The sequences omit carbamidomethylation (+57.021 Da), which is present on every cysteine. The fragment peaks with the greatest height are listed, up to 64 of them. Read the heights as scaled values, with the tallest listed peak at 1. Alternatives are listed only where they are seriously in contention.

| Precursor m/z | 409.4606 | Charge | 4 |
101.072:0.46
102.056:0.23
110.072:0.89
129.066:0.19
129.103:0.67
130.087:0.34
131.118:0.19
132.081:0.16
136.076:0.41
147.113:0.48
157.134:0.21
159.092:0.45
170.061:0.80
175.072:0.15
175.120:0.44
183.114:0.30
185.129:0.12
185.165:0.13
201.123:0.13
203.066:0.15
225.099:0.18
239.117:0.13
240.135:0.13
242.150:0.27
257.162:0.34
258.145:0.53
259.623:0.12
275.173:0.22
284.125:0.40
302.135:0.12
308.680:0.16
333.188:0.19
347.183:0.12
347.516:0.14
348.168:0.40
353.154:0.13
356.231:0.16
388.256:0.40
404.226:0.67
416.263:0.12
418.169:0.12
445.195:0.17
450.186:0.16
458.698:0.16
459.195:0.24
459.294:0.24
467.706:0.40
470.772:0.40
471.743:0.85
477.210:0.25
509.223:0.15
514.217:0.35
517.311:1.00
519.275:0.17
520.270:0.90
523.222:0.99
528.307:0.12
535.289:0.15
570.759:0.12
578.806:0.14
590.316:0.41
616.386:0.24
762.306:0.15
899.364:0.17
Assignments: 101.072 imm Q, 102.056 a1, 110.072 imm H, 129.103 y1-H2O, 130.087 y1-NH3, 147.113 y1, 201.123 a2, 257.162 y2-H2O, 258.145 y2-NH3, 275.173 y2, 348.168 b3-H2O, 353.154 int SHQ, 388.256 y3, 459.195 b8-H2O^2, 459.294 y4, 477.210 b4-H2O, 523.222 b9-H2O^2
Peptide call: EVHESESHQLALQK
Estimated probability: 90%
Runners-up: none
Modified residues: none | Calculated monoisotopic mass: 1633.8060 Da | Matched intensity: 35% | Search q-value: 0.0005 | Measured neutral mass: 1633.813 Da

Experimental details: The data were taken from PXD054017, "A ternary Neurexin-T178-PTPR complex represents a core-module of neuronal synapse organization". Organisms in this study: Mus musculus and Rattus norvegicus. Protease for the digest: trypsin. Precursor fragmentation: HCD.